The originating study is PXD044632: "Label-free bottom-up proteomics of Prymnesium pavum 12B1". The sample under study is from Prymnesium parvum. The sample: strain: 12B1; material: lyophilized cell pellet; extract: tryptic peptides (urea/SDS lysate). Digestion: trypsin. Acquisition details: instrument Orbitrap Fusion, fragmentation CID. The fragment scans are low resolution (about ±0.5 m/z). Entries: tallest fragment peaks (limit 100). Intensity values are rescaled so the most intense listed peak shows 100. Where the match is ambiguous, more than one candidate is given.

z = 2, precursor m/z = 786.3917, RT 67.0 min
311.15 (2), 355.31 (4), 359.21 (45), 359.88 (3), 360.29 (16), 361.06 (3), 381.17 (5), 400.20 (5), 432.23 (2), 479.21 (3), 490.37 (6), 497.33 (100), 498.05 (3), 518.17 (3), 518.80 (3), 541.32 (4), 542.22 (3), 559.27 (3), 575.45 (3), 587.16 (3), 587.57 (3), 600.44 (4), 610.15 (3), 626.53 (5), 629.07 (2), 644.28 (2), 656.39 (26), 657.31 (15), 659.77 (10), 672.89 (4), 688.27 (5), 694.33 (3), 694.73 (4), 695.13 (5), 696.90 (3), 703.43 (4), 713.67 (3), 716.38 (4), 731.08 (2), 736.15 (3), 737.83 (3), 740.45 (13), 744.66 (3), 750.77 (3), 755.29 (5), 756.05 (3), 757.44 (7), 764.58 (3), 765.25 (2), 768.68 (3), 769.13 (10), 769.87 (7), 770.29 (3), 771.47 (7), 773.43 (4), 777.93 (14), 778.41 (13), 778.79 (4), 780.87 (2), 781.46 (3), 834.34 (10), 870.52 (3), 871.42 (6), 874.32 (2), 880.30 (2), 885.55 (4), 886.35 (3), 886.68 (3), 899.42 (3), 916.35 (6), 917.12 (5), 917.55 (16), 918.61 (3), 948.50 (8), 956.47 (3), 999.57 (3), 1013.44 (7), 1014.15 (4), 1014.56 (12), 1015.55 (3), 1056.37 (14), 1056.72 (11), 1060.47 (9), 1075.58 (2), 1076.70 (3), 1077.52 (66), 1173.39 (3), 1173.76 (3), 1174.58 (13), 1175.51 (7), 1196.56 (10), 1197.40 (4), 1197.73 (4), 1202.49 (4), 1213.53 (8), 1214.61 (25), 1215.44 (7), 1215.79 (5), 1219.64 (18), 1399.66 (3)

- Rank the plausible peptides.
  1) LATLC(cam)GANDPSLPSR 99%

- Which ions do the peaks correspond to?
  y3: 359.21
y6: 656.39
y7: 771.47
y9: 956.47
b9: 916.35
b12: 1213.53
b4-H2O: 381.17
b9-NH3: 899.42
b12-NH3: 1196.56
a8: 773.43
b12-NH3 M+1: 1197.40

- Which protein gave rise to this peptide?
  Prolyl endopeptidase (AB1Y20_008671, A0AB34ITX2), residues 27 to 41.

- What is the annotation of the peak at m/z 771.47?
  At m/z 771.47: y7, corresponding to the last 7 residues (DPSLPSR), charge 1+.

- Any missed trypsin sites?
  None present.